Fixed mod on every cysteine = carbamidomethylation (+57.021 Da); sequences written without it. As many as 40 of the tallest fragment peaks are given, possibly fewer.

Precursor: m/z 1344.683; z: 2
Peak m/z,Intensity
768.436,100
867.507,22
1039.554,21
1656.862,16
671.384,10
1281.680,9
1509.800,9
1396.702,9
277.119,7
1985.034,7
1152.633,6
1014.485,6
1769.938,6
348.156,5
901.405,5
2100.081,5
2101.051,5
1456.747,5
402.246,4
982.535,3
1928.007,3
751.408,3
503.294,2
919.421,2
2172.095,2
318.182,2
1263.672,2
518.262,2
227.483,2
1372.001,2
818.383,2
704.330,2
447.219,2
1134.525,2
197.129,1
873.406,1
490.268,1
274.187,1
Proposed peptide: GLFEAADGGTIFLDEIGDVPPATQVR (prob. 0.99)
Mods: none; Molecular formula: C120H186N30O40; Bonds covered: 20 of 25; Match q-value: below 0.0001; From protein: DNA-binding reponse regulator HsfA (hsfA, Q1D1F9); Organism: Myxococcus xanthus; Observed mass: 2687.351 Da; Order taken from the database: G1-F3, G9-T10, P21-A22, V25-R26
Peak annotations: y7 at 768.436, y8 at 867.507, y10 at 1039.554, y15 at 1656.862, y6 at 671.384, y12 at 1281.680, y14 at 1509.800, y13 at 1396.702, FE internal at 277.119, y19 at 1985.034, y11 at 1152.633, b11-H2O at 1014.485, y16 at 1769.938, FEA internal at 348.156, b10-H2O at 901.405, y20 at 2100.081, y3 at 402.246, y9 at 982.535, y18 at 1928.007, y7-NH3 at 751.408, y4 at 503.294, b10 at 919.421, b3 at 318.182, y12-H2O at 1263.672, b5 at 518.262, b7 at 704.330, b4 at 447.219, VP internal at 197.129, a5 at 490.268, y2 at 274.187

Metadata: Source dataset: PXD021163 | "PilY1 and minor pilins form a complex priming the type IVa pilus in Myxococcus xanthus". The analysed material came from Myxococcus xanthus DK 1622. Sample details: strain: DK1622 derivative. Digestion enzyme: trypsin. Mass spectrometer: Q Exactive.